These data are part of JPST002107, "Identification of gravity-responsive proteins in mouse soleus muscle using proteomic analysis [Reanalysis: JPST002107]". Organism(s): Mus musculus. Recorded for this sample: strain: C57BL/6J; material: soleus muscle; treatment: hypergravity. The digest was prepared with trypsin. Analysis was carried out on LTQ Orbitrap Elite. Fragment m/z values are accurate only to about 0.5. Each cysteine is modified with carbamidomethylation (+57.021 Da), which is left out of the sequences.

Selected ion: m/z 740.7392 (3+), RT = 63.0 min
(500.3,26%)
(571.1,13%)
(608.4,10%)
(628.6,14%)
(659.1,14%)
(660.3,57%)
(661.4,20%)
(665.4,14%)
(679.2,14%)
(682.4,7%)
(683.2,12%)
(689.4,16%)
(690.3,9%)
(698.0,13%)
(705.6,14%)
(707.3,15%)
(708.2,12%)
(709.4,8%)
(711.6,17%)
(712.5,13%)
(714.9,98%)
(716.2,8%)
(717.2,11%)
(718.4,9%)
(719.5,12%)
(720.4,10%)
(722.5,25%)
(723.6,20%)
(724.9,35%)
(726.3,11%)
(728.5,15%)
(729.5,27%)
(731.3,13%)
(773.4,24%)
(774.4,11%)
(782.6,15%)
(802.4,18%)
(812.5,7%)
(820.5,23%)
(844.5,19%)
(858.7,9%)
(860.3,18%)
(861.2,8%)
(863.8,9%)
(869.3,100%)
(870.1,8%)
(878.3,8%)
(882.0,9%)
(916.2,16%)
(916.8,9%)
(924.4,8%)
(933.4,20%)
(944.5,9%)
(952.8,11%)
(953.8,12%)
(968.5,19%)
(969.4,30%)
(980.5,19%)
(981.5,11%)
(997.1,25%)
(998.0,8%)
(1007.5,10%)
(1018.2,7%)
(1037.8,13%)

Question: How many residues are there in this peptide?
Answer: It has 20 residues.

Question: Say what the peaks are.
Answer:
608.4	y5
628.6	y10²⁺
820.5	y14²⁺
869.3	y15²⁺ +P
968.5	y17²⁺ +AK
1018.2	y18²⁺ +V
1037.8	b19²⁺

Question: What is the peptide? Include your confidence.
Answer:
* ANVAKPGLVDDFEKKYNALK | 99%

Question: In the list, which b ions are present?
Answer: b19.

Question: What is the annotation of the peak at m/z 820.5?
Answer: Assignment for m/z 820.5: y14²⁺, i.e. the last 14 residues (GLVDDFEKKYNALK), charge 2+.